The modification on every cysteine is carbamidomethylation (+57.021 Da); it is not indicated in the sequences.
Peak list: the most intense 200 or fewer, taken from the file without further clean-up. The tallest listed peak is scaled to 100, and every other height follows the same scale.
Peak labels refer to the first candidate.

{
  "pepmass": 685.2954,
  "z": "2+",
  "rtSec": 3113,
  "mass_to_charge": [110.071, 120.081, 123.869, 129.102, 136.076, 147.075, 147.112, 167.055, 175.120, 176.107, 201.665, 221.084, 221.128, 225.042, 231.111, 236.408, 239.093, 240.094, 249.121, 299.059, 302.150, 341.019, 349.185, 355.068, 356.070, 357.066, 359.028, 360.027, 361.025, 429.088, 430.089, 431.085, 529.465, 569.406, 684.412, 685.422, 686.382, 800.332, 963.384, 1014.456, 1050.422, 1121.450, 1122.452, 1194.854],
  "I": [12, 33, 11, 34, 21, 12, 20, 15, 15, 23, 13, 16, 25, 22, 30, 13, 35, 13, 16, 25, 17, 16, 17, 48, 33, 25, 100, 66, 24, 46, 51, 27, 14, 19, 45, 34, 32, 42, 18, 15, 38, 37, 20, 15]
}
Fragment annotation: y6+ = 800.332 | y8+ = 1050.422 | y9+ = 1121.450 | imm(F) = 120.081 | b2-H2O+ = 231.111 | a2+ = 221.128 | imm(Y) = 136.076 | y9+ isotope = 1122.452 | y7+ = 963.384 | y3+ = 349.185 | b3-H2O+ = 302.150 | b2+ = 249.121 | y1+ = 175.120
First choice: FTASYCQYSSR
Certainty: confident, 99%
Modified residues: only the fixed ones
Molecular formula: C59H84N16O20S
Precursor mass error: -0.4 ppm
Intensity explained: 27%
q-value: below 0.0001
Source protein: Enzyme involved in biofilm formation (BATR1942_13405, A0ABM5M0D0)
Location: 145-155
Taxon: Bacillus atrophaeus
Measured neutral mass: 1368.576 Da

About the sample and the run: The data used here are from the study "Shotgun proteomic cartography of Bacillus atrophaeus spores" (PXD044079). Sample organism: Bacillus atrophaeus ATCC 9372. Enzyme: trypsin. Mass spectrometer: Q Exactive HF.